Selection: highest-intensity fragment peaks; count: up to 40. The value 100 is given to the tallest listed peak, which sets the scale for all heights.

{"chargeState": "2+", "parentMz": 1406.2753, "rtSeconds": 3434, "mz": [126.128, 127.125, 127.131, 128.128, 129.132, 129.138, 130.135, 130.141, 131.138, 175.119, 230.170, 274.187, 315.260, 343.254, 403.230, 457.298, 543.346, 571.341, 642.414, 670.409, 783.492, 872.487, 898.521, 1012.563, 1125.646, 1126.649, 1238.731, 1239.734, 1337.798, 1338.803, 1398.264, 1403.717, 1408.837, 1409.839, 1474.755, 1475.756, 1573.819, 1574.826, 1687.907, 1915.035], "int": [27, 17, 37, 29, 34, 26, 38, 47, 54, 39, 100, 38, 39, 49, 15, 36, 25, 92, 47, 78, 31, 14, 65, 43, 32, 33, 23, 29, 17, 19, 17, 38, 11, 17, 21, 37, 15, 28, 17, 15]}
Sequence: TKINNVIDNLIVAPGTFEVQIEEVR [good, 90%]
Formula: C125H207N33O40; Calculated mass: 2810.5178 Da; Precursor error: +6.5 ppm; Explained intensity: 28%; Residues the ladder does not order: T1-L10, P14-E18, V19-E22
Explained peaks: 175.119 [y1], 274.187 [y2], 403.230 [y3], 872.487 [y7], 1125.646 [b10], 1126.649 [b10 iso1], 1238.731 [b11], 1239.734 [b11 iso1], 1337.798 [b12], 1338.803 [b12 iso1], 1403.717 [y12], 1408.837 [b13], 1409.839 [b13 iso1], 1474.755 [y13], 1573.819 [y14], 1574.826 [y14 iso1]

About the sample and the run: Biological source: Homo sapiens. Human lung cancer cell line U1810 was transfected with a miR-372-3p mimic (AAGUGC seed motif) or a control siRNA, in biological triplicate. Proteome changes were measured by TMT-10plex labelling with HiRIEF fractionation to find targets of AAGUGC-microRNAs. Recorded for this sample: strain: U1810; material: lung cancer cell line cells; time: 32 h after transfection; method: TMT-10plex, HiRIEF, Q Exactive. Fragmentation method: HCD.